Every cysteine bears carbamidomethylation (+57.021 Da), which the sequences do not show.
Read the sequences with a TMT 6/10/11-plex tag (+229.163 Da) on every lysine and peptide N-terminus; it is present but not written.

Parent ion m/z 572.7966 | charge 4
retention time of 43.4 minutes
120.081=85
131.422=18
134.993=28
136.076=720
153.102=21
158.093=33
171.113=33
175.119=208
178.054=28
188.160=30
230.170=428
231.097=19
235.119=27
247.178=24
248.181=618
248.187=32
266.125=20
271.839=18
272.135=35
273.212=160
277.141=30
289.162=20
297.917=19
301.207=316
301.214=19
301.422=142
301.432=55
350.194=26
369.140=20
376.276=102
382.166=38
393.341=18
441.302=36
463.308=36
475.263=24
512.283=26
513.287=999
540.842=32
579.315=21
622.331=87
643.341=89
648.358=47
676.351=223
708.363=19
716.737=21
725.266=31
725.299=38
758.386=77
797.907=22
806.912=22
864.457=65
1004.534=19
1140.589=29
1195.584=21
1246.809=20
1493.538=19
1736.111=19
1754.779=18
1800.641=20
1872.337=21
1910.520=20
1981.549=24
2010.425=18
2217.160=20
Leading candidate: APDYPTEGAHRLEFSVNR
Assignment confidence: 99%
Modified residues: only the fixed ones
Chemical formula: C98[13C]4H155N28[15N]O31
Mass error: +1.1 ppm
Matched intensity: 67%
Bond coverage: 11 of 17
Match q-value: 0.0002
Peak identities:
120.081  Imm-F
136.076  Imm-Y
158.093  y1-NH3
175.119  y1
230.170  tag ion
231.097  internal-TE
266.125  internal-GAH
272.135  y2-NH3
273.212  a1
289.162  y2
301.207  b1
475.263  y4
513.287  b3
579.315  y9^2
622.331  y5
643.341  y11^2
648.358  a4
676.351  b4
758.386  y13^2
797.907  y14-H2O^2
806.912  y14^2
864.457  y7
1140.589  y9-NH3

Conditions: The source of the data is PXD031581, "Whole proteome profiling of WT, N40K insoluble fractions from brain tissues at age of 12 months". Sampled organism(s): Mus musculus. Experimental condition: run type: fraction series; material: hippocampus; time: 12 months of age; extract: RIPA-insoluble fraction (8 M urea, 2% SDS); tmt mix: wild type and N40K transgenic; fraction: 35. Protein cleavage by trypsin. Tandem mass spectra were obtained on Q Exactive HF by means of HCD fragmentation.